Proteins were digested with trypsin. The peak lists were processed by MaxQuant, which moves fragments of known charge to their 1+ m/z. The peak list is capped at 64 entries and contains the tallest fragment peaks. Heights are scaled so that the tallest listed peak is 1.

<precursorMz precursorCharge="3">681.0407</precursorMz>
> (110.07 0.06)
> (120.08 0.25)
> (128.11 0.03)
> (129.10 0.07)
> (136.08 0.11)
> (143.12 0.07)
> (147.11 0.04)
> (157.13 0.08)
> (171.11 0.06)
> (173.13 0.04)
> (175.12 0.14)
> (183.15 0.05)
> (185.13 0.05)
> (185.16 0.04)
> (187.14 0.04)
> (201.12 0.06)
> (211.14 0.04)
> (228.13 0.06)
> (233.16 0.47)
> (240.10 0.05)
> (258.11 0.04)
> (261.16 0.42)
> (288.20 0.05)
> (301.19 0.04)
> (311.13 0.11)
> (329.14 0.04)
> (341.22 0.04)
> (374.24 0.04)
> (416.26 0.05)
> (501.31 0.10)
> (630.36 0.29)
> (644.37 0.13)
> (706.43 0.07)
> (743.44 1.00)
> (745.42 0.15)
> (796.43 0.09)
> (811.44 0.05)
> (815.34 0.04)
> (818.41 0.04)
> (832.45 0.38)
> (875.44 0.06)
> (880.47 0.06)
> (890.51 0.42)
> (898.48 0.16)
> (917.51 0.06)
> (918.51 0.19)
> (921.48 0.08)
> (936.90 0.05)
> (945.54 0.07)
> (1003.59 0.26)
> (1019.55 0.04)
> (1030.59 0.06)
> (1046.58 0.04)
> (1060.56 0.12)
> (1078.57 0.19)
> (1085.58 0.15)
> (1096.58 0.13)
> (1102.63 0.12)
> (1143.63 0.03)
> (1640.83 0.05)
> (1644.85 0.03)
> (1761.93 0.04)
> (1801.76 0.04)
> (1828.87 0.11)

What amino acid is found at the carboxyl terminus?
Arginine, written R.

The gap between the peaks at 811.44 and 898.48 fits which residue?
The residue matching the gap of 87.04 is serine (S), residue mass 87.03.

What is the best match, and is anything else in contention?
1. IFSVHGGLSPTISTLDQIR - 99%

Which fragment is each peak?
110.07: immonium H, 120.08: immonium F, 175.12: y1, 228.13: GGL internal, 233.16: a2, 261.16: b2, 288.20: y2, 416.26: y3, 644.37: y5, 745.42: y6, 811.44: b8, 832.45: y7, 880.47: b9-H2O, 898.48: b9, 945.54: y8, 1046.58: y9, 1078.57: b11-H2O, 1096.58: b11, 1143.63: y10

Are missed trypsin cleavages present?
No.

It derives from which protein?
Serine/threonine-protein phosphatase (LOC104238187, A0A1U7XWA8, Nicotiana sylvestris), residues 157 to 175; it is shared, with other genes numbering 1.